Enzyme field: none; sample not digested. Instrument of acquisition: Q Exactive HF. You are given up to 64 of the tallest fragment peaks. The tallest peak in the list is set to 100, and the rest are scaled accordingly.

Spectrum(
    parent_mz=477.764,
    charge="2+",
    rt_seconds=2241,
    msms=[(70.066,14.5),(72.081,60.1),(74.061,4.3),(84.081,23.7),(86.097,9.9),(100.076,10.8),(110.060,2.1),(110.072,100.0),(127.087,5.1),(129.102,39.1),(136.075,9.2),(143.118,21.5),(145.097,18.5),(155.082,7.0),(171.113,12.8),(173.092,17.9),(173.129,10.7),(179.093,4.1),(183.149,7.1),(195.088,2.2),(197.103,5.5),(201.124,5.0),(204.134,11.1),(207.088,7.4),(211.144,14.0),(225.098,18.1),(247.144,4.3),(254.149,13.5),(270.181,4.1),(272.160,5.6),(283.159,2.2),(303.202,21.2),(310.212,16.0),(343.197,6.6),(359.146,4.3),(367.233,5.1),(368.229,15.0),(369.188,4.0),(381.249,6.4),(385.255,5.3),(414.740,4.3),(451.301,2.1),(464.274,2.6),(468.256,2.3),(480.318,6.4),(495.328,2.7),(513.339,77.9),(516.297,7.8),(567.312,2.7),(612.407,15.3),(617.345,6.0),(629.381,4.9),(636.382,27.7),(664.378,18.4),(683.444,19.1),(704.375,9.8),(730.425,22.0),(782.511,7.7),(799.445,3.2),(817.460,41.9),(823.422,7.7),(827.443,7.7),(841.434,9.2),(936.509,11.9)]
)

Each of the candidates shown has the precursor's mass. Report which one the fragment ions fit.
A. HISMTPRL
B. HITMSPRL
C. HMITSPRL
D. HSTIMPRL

Pick D, HSTIMPRL.

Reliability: 0.99
Fragment assignments: imm(P) at 70.066, imm(T) at 74.061, imm(L/I) at 86.097, imm(H) at 110.072, a2 at 197.103, b2-H2O at 207.088, b2 at 225.098, y3-NH3 at 368.229, y3 at 385.255, y4 at 516.297, y5 at 629.381, y6 at 730.425, y7-H2O at 799.445, y7 at 817.460, b7 at 823.422